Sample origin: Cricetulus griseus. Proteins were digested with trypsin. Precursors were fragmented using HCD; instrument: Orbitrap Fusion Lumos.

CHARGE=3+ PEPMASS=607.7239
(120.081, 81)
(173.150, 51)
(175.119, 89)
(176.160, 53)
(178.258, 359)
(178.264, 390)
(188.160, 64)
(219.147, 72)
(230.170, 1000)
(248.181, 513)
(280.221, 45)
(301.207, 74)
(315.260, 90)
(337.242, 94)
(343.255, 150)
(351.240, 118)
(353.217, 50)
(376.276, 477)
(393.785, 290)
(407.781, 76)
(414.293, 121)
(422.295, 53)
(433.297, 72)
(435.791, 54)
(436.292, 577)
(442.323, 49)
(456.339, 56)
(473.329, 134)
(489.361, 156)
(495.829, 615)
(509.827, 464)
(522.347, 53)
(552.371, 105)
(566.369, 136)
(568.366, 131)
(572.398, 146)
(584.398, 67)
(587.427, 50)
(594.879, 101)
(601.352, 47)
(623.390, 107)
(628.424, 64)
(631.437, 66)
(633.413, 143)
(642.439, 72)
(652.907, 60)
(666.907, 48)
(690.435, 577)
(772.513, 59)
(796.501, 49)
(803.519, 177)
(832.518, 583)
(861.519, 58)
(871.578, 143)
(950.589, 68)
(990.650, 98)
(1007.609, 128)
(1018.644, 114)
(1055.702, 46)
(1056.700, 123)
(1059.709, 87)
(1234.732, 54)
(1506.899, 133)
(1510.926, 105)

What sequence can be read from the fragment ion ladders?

For the precursor at m/z 607.7239 in charge state 3+, the neutral mass is 1820.150 Da.

With water plus a proton (19.018) as the starting point, the y ladder from the C-terminus reads:
y1 376.276: +357.258 = K(+229.16)
y2 489.361: +113.085 = L/I
y4 633.413: +144.052 = a gap that fits G + S (order open)
y5 690.435: +57.022 = G
y6 803.519: +113.084 = L/I
y7 950.589: +147.070 = F
y8 1007.609: +57.020 = G
y10 1234.732: +227.123 = a gap that fits A + R, or L/I + N, or Q + V (order open)
MH+ exceeds the last y ion by 586.43, corresponding to K(+229.16) with the terminal +229.16

Starting from a proton (1.007), the b series reads from the N-terminus:
b1 587.427: +586.420 = K(+229.16) with the terminal +229.16
b? 871.578: +284.151 = a gap that fits Q + R (order open)
b? 1018.644: +147.066 = F

These singly charged ions give only part of the sequence: [+229.1629]-K[+229.1629]<gap 227.123>GFLG<gap 144.052>LK[+229.1629]. L is written for L/I.

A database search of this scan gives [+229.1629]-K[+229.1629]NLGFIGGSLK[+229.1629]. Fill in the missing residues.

227.123 Da is NL, whose residues add up to 227.127.
144.052 Da is GS, whose residues add up to 144.053.
Total: 1820.149 Da calculated, 1820.150 Da from the precursor.

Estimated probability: 0.99
Peak identities:
m/z 120.08: Imm-F
m/z 230.17: cleaved tag
m/z 351.24: b2++
m/z 376.28: y1
m/z 407.78: b3++
m/z 436.29: b4++
m/z 489.36: y2
m/z 509.83: b5++
m/z 566.37: b6++
m/z 587.43: b1
m/z 594.88: b7++
m/z 623.39: b8++
m/z 633.41: y4
m/z 666.91: b9++
m/z 690.44: y5
m/z 803.52: y6
m/z 871.58: b4
m/z 950.59: y7
m/z 990.65: a5
m/z 1007.61: y8
m/z 1018.64: b5
m/z 1234.73: y10